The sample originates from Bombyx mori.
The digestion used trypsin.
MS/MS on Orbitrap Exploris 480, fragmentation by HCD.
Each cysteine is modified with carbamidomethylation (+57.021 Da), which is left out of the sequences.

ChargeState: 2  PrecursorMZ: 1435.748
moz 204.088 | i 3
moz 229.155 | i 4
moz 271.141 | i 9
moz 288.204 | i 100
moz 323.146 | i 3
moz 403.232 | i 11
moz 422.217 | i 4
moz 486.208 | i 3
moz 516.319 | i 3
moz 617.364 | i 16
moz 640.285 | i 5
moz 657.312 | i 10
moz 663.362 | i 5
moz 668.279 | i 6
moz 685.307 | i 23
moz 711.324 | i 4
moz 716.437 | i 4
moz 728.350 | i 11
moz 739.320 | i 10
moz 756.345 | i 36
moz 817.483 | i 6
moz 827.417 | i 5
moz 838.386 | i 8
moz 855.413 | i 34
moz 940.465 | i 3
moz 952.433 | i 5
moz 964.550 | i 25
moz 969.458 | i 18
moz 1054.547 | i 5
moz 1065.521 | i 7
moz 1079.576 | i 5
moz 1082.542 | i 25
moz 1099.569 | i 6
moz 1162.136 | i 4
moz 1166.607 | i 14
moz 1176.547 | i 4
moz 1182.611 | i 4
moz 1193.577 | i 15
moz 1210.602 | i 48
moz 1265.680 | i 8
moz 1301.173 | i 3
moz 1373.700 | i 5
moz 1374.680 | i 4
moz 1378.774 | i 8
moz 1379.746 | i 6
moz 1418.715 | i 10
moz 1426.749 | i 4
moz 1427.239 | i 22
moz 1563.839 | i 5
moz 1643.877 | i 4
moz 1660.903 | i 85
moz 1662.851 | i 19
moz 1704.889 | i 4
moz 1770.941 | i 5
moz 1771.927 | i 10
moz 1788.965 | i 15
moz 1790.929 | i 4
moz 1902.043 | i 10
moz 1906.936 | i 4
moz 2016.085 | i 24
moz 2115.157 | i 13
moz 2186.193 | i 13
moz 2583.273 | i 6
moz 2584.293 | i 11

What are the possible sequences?
- NGVYNHAVNLQPGQLVSDFTVTIDIR - firm

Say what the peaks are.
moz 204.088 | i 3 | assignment ?
moz 229.155 | i 4 | assignment ?
moz 271.141 | i 9 | assignment b3
moz 288.204 | i 100 | assignment y2
moz 323.146 | i 3 | assignment internal NHA
moz 403.232 | i 11 | assignment y3
moz 422.217 | i 4 | assignment internal NHAV
moz 486.208 | i 3 | assignment internal YNHA
moz 516.319 | i 3 | assignment y4
moz 617.364 | i 16 | assignment y5
moz 640.285 | i 5 | assignment ?
moz 657.312 | i 10 | assignment a6
moz 663.362 | i 5 | assignment ?
moz 668.279 | i 6 | assignment b6-NH3
moz 685.307 | i 23 | assignment b6
moz 711.324 | i 4 | assignment ?
moz 716.437 | i 4 | assignment y6
moz 728.350 | i 11 | assignment a7
moz 739.320 | i 10 | assignment b7-NH3
moz 756.345 | i 36 | assignment b7
moz 817.483 | i 6 | assignment y7
moz 827.417 | i 5 | assignment a8
moz 838.386 | i 8 | assignment b8-NH3
moz 855.413 | i 34 | assignment b8
moz 940.465 | i 3 | assignment ?
moz 952.433 | i 5 | assignment b9-NH3
moz 964.550 | i 25 | assignment y8
moz 969.458 | i 18 | assignment b9
moz 1054.547 | i 5 | assignment a10
moz 1065.521 | i 7 | assignment b10-NH3
moz 1079.576 | i 5 | assignment y9
moz 1082.542 | i 25 | assignment b10
moz 1099.569 | i 6 | assignment ?
moz 1162.136 | i 4 | assignment y21++
moz 1166.607 | i 14 | assignment y10
moz 1176.547 | i 4 | assignment ?
moz 1182.611 | i 4 | assignment a11
moz 1193.577 | i 15 | assignment b11-NH3
moz 1210.602 | i 48 | assignment b11
moz 1265.680 | i 8 | assignment y11
moz 1301.173 | i 3 | assignment ?
moz 1373.700 | i 5 | assignment ?
moz 1374.680 | i 4 | assignment ?
moz 1378.774 | i 8 | assignment y12
moz 1379.746 | i 6 | assignment ?
moz 1418.715 | i 10 | assignment ?
moz 1426.749 | i 4 | assignment precursor-H2O++
moz 1427.239 | i 22 | assignment precursor-NH3++
moz 1563.839 | i 5 | assignment y14
moz 1643.877 | i 4 | assignment y15-NH3
moz 1660.903 | i 85 | assignment y15
moz 1662.851 | i 19 | assignment ?
moz 1704.889 | i 4 | assignment b16
moz 1770.941 | i 5 | assignment y16-H2O
moz 1771.927 | i 10 | assignment y16-NH3
moz 1788.965 | i 15 | assignment y16
moz 1790.929 | i 4 | assignment ?
moz 1902.043 | i 10 | assignment y17
moz 1906.936 | i 4 | assignment b18
moz 2016.085 | i 24 | assignment y18
moz 2115.157 | i 13 | assignment y19
moz 2186.193 | i 13 | assignment y20
moz 2583.273 | i 6 | assignment b24
moz 2584.293 | i 11 | assignment b24 isotope

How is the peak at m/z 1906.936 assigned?
It is b18 at m/z 1906.936: the first 18 residues (NGVYNHAVNLQPGQLVSD), charge 1+.

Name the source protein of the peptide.
Inter-alpha-trypsin inhibitor heavy chain H4-like (A0A8R2HM57), residues 179 to 204 (shared; other genes: 3).